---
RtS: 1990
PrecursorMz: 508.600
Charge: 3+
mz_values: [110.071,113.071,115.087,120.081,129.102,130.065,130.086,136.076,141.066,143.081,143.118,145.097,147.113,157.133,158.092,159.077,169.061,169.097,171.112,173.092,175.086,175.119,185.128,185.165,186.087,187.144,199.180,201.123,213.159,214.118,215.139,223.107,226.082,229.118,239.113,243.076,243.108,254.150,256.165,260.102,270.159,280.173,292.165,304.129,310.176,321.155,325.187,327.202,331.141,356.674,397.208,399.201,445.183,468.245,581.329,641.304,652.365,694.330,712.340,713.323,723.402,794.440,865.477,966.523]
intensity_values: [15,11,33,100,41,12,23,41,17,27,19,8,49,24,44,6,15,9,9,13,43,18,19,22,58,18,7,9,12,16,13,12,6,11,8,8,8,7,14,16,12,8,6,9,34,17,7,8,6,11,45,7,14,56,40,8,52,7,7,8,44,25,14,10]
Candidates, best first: {"NAGW[+15.9949]LTAAAALASYK": "90%"}
Molecular formula: C69H106N18O21
Intensity explained: 69%
Cleavages seen: 13 of 14
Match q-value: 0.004
Neutral mass: 1522.778 Da
Residues whose order the peaks leave open: N1-A2
Fragment annotation: 186.087 [b2+]; 468.245 [y4+]; 652.365 [y6+]; 147.113 [y1+]; 397.208 [y3+]; 723.402 [y7+]; 158.092 [a2+]; 129.102 [y1-H2O+]; 136.076 [immonium Y]; 581.329 [y5+]; 310.176 [y2+]; 115.087 [internal AA-CO]; 143.081 [internal AA]; 794.440 [y8+]; 157.133 [internal AL-CO]; 130.086 [y1-NH3+]; 185.128 [internal AL]; 187.144 [internal LT-CO]; 141.066 [internal AS-H2O]; 260.102 [internal GW[+15.9949]]; 214.118 [internal AAA]; 169.061 [b2-NH3+]; 445.183 [b4+]; 256.165 [internal AAL]; 865.477 [y9+]; 173.092 [internal TA]; 215.139 [internal LT]; 966.523 [y10+]; 243.108 [b3+]; 145.097 [internal TA-CO]; 327.202 [internal AAAL]; 641.304 [b6-H2O+]; 713.323 [b7-NH3+]; 712.340 [b7-H2O+]; 292.165 [y2-H2O+]; 331.141 [internal AGW[+15.9949]]; 226.082 [b3-NH3+]; 159.077 [internal AS]

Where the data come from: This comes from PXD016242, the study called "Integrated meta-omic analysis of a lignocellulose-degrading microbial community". Recorded for this sample: organism: SEM1b microbial consortium (Ruminiclostridium thermocellum, Coprothermobacter proteolyticus, Methanothermobacter thermautotrophicus and others); material: cells from culture; medium: spruce cellulose medium; time: 18 h. The proteins underwent trypsin digestion. The measurements used Q Exactive as the mass spectrometer and HCD for fragmentation.